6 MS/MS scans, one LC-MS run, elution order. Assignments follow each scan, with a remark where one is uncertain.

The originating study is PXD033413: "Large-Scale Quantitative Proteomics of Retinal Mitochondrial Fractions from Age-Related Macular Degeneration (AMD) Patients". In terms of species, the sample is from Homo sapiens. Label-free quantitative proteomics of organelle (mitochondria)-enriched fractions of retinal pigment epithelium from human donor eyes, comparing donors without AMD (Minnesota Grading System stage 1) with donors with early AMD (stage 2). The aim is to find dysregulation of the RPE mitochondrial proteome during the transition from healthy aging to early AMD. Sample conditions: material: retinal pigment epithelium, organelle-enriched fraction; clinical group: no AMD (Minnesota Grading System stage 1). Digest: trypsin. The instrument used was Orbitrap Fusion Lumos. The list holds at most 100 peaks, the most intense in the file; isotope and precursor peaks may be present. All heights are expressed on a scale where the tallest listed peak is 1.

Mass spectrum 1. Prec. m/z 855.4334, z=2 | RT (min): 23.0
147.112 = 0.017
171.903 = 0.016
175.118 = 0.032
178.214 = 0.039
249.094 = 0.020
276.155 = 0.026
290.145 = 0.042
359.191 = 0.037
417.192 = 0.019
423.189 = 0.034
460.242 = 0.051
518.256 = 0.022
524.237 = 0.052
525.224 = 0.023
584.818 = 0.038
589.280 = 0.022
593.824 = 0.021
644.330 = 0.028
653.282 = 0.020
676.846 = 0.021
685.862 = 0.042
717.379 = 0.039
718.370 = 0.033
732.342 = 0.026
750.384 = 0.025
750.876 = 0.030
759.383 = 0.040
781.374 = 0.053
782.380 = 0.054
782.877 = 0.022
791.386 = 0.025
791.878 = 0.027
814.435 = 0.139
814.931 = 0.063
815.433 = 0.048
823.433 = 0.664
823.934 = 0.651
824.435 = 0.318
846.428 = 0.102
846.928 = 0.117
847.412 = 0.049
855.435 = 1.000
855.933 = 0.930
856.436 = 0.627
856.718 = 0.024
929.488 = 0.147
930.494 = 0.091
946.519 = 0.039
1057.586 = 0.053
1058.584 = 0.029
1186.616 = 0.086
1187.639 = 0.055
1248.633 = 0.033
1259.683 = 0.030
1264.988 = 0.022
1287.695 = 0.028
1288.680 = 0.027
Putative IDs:
#1 LGGK(me3)LSSEDKETM(ox)EK (doubtful)
Explained peaks: 855.435 (precursor(2+)) | 855.933 (precursor(2+) iso1) | 823.433 (precursor-64(2+)) | 823.934 (precursor-64(2+) iso1) | 856.436 (precursor(2+) iso2) | 824.435 (precursor-64(2+) iso2) | 929.488 (b9) | 846.928 (precursor-17(2+)) | 846.428 (precursor-18(2+)) | 930.494 (b9 iso1) | 1186.616 (b11) | 782.380 (b14(2+)) | 781.374 (y6) | 1057.586 (b10) | 524.237 (y4) | 460.242 (y4-64) | 717.379 (y6-64) | 584.818 (b11-18(2+)) | 359.191 (y3-64) | 423.189 (y3) | 1259.683 (a12) | 1058.584 (b10 iso1) | 644.330 (b12(2+)) | 1287.695 (b12) | 276.155 (y2) | 782.877 (b14(2+) iso1) | 589.280 (y5-64) | 593.824 (b11(2+)) | 653.282 (y5) | 147.112 (y1)

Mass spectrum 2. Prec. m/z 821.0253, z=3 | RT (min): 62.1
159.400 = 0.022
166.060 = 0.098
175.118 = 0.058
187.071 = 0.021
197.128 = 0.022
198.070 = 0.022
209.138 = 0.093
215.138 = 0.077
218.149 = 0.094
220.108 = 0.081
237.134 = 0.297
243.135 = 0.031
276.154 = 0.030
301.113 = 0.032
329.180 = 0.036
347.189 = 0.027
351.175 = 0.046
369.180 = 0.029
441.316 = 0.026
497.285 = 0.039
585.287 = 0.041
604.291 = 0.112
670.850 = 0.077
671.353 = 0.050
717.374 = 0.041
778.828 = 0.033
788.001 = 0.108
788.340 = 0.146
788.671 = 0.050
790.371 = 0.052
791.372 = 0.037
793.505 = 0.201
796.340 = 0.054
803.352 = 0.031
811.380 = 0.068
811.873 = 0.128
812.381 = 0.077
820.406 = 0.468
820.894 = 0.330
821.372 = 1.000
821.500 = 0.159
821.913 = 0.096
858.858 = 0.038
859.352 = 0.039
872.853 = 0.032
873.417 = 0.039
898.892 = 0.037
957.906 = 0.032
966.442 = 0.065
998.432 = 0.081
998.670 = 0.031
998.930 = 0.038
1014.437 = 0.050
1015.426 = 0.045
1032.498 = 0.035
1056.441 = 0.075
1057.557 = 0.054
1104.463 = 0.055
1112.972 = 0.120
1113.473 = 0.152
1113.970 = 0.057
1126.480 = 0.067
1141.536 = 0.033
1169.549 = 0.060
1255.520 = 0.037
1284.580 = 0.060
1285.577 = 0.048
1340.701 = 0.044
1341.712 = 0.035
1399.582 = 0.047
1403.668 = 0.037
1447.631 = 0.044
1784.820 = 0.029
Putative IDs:
#1 VHNDAQSFDYDHD(-h2o)AFLGAEEAK (fairly confident)
Elemental formula: C108H149N29O38; Error: -3.2 ppm; Share of listed intensity explained: 33%; Order taken from the database: A5-Q6, S7-D9, D13-F15, A18-E19, A21-K22
Explained peaks: 237.134 (b2) | 1113.473 (y20(2+) iso1) | 788.340 (y21(3+) iso1) | 1112.972 (y20(2+)) | 604.291 (y6) | 788.001 (y21(3+)) | 218.149 (y2) | 209.138 (a2) | 998.432 (y18(2+)) | 1284.580 (y12) | 1169.549 (y11) | 1113.970 (y20(2+) iso2) | 1104.463 (y20-17(2+)) | 788.671 (y21(3+) iso2) | 1014.437 (b9) | 1285.577 (y12 iso1) | 351.175 (b3) | 1447.631 (y13) | 585.287 (y11(2+)) | 717.374 (y7) | 998.930 (y18(2+) iso1) | 898.892 (y16(2+)) | 329.180 (y3-18) | 1032.498 (y10) | 301.113 (NDA internal) | 872.853 (b15(2+)) | 957.906 (b17(2+)) | 347.189 (y3) | 187.071 (DA internal)

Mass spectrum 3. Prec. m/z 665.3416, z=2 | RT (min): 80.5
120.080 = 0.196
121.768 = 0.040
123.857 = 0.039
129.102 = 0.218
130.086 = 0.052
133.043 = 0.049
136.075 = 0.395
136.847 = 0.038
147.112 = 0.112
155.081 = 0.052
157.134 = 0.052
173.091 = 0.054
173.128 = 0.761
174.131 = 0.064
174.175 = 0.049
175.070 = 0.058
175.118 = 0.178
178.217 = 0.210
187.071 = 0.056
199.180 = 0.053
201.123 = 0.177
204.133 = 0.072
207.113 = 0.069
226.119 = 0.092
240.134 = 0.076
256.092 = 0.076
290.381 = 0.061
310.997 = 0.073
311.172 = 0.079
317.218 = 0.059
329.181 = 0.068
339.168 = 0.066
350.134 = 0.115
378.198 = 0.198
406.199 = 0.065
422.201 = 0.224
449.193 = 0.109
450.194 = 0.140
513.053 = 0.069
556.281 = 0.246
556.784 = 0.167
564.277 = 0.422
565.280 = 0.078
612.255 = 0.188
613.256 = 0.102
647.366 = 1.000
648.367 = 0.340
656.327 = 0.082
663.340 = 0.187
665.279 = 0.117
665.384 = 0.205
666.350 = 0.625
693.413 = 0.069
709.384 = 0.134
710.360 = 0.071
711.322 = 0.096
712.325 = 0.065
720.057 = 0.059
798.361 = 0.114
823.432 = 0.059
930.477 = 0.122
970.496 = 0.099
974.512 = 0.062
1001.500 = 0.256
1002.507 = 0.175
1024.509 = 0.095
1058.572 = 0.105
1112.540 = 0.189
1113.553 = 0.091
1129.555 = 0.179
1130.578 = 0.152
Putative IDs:
#1 SIQAD(-h2o)GLVWGSSK (fairly confident)
Elemental formula: C59H92N16O19; Error: -2.9 ppm; Share of listed intensity explained: 35%; Order taken from the database: S1-I2, A4-L7, G10-S12
Explained peaks: 173.128 (a2) | 564.277 (y5) | 1001.500 (y10) | 556.281 (y11-18(2+)) | 129.102 (y1-18) | 378.198 (y4) | 1112.540 (y11-17) | 663.340 (y6) | 1129.555 (y11) | 201.123 (b2) | 1002.507 (y10 iso1) | 556.784 (y11-18(2+) iso1) | 147.112 (y1) | 311.172 (b3-18) | 565.280 (y5 iso1) | 329.181 (b3) | 339.168 (AD(-h2o)GL internal) | 174.131 (a2 iso1) | 130.086 (y1-17)

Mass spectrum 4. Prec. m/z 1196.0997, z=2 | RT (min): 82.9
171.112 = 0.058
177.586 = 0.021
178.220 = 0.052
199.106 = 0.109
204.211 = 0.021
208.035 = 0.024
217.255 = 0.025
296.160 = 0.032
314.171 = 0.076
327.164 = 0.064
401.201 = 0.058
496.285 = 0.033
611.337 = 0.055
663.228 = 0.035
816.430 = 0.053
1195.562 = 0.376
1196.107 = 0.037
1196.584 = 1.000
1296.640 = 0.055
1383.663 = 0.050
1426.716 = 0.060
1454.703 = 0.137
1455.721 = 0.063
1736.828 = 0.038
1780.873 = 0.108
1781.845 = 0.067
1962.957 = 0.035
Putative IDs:
#1 SAPLYQRPGYYSAPQTPLSPTP (fairly confident)
Elemental formula: C110H163N27O33; Error: -2.4 ppm; Share of listed intensity explained: 32%; Order taken from the database: S1-R7, P8-Y11, P14-T16, P17-L18, P20-P22
Explained peaks: 1454.703 (b13) | 199.106 (y2-18) | 1780.873 (b16) | 314.171 (y3) | 327.164 (PQT internal) | 1426.716 (a13) | 401.201 (y4) | 1296.640 (b11) | 611.337 (y6) | 816.430 (b7) | 1383.663 (b12) | 496.285 (y5-18) | 296.160 (y3-18)

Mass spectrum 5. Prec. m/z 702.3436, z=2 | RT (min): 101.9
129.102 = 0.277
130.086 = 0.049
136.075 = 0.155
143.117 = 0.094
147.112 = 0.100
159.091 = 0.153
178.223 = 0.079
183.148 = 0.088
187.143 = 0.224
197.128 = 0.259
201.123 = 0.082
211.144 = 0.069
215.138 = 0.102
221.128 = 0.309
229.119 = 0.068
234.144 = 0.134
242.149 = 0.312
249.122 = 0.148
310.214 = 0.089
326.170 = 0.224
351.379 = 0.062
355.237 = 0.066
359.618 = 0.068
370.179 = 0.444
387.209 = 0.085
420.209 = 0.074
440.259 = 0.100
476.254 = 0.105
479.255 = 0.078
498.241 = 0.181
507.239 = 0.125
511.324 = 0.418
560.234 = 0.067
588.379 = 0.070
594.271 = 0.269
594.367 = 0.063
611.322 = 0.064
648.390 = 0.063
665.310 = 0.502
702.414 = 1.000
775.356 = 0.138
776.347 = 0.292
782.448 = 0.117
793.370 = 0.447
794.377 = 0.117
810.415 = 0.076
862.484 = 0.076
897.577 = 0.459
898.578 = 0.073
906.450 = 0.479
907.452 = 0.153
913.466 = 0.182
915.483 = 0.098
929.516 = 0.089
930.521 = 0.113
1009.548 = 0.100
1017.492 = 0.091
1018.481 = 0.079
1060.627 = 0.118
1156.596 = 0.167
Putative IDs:
#1 C(cam)LLQ(-nh3)IQASSGESK (leaning)
Explained peaks: 665.310 (y7) | 906.450 (y9) | 793.370 (y8) | 776.347 (y8-17) | 129.102 (y1-18) | 594.271 (y6) | 498.241 (b4) | 907.452 (y9 iso1) | 775.356 (y8-18) | 234.144 (y2) | 507.239 (y5) | 794.377 (y8 iso1) | 147.112 (y1) | 1017.492 (y10) | 387.209 (b3) | 810.415 (b7) | 420.209 (y4) | 611.322 (b5) | 130.086 (y1-17)

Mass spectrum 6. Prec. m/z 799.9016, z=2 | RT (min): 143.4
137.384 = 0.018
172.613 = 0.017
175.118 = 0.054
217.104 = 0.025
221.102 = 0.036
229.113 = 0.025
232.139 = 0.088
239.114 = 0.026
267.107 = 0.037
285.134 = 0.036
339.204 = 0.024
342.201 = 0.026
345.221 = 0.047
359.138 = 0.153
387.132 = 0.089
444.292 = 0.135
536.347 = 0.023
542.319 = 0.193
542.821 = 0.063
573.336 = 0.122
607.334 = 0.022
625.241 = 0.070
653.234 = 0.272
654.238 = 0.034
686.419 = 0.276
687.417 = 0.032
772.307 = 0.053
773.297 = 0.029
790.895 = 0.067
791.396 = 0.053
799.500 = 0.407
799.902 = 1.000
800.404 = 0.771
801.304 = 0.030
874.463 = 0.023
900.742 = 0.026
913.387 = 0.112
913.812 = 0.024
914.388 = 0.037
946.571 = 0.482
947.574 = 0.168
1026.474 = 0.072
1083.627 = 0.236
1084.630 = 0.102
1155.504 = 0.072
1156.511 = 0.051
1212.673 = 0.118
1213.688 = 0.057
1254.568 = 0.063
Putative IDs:
#1 C(pyrocam)SGVEHFILEVIGR (leaning)
Explained peaks: 799.902 (precursor(2+)) | 800.404 (precursor(2+) iso1) | 946.571 (y8) | 686.419 (y6) | 653.234 (b6) | 1083.627 (y9) | 542.319 (y9(2+)) | 947.574 (y8 iso1) | 359.138 (a4) | 444.292 (y4) | 573.336 (y5) | 1212.673 (y10) | 913.387 (b8) | 1084.630 (y9 iso1) | 387.132 (b4) | 232.139 (y2) | 1155.504 (b10) | 1026.474 (b9) | 625.241 (a6) | 790.895 (precursor-18(2+)) | 542.821 (y9(2+) iso1) | 1254.568 (b11) | 175.118 (y1) | 791.396 (precursor-18(2+) iso1) | 1156.511 (b10 iso1) | 345.221 (y3) | 267.107 (EH internal) | 914.388 (b8 iso1) | 285.134 (HF internal) | 654.238 (b6 iso1) | 687.417 (y6 iso1) | 342.201 (LEV internal) | 239.114 (EH-28 internal)